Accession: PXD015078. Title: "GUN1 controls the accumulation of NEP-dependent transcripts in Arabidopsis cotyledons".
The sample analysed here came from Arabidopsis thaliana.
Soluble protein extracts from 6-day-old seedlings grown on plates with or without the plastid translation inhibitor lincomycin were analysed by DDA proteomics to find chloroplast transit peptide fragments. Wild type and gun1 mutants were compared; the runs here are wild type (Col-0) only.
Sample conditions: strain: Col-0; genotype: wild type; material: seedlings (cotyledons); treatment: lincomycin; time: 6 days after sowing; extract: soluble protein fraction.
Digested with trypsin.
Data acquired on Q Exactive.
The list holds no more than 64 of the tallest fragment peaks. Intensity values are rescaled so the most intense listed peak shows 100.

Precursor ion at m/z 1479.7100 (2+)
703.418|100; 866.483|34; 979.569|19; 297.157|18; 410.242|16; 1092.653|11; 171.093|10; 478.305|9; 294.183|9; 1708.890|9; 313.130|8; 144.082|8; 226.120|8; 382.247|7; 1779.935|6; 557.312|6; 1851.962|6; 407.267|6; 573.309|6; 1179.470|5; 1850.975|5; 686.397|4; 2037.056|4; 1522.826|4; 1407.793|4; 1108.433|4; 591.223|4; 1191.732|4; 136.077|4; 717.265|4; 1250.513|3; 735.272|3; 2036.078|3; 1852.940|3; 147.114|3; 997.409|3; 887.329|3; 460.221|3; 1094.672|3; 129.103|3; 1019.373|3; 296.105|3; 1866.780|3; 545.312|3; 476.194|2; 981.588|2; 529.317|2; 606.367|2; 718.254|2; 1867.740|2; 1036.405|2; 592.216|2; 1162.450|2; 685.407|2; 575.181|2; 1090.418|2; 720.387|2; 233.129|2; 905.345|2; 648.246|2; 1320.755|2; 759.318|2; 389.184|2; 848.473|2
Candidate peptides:
1. WNYDGSSTGQAPGDDSEVIIYPQAIFK (fairly confident)
Modifications: none
Chemical formula: C133H192N32O45
Calculated mass: 2957.3719 Da
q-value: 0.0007
Observed mass: 2957.405 Da
Order not shown by the fragments: W1-D14
Fragment assignments:
147.114: y1
294.183: y2
407.267: y3
478.305: y4
606.367: y5
703.418: y6
866.483: y7
979.569: y8
1092.653: y9
1191.732: y10
1320.755: y11
1407.793: y12
1522.826: y13
129.103: y1-H2O
686.397: y6-NH3
226.120: int PQ
297.157: int QAP
389.184: int YPQ
410.242: int PQAI
460.221: int YPQA
557.312: int PQAIF
136.077: Imm-Y